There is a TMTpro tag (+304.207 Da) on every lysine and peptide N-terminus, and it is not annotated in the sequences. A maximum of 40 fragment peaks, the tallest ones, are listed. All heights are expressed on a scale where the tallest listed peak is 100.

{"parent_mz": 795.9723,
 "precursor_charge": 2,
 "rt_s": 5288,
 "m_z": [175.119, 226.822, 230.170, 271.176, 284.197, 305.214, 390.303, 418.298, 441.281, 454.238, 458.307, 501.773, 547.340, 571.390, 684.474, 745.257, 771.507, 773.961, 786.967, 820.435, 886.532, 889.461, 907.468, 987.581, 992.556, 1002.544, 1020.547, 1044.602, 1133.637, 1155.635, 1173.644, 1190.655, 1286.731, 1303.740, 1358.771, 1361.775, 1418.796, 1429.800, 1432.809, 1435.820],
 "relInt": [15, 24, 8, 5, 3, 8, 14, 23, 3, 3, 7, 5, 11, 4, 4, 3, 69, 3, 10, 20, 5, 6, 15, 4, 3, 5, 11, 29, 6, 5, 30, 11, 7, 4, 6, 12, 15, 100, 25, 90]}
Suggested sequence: IEGTDSILGLLR
Confidence: 0.99
Elemental formula: C64[13C]7H124N16[15N]2O22
Precursor mass error: -0.8 ppm
Matched intensity: 52%
Bond coverage: 11 of 11
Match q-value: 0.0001
Measured neutral mass: 1589.930 Da
Order not fixed by the main ion series: none
Identified fragments: y_1 175.119, y_2-NH3 271.176, internal-ILG 284.197, cleaved tag 305.214, a_1 390.303, b_1 418.298, y_4-NH3 441.281, y_4 458.307, b_2 547.340, y_5 571.390, y_6 684.474, y_7 771.507, prec-H2O++ 786.967, b_5 820.435, y_8 886.532, b_6-H2O 889.461, b_6 907.468, y_9 987.581, a_7 992.556, b_7-H2O 1002.544, b_7 1020.547, y_10 1044.602, b_8 1133.637, y_11-H2O 1155.635, y_11 1173.644, b_9 1190.655, b_10 1303.740

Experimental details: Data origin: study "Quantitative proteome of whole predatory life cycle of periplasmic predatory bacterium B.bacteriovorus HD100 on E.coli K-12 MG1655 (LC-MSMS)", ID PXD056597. Sample from Bdellovibrio bacteriovorus HD100. Recorded for this sample: strain: HD100 and K-12 MG1655; material: cell pellet; genotype: wild type; medium: Ca/HEPES buffer. Cleaved with trypsin. The instrument was Orbitrap Fusion Lumos.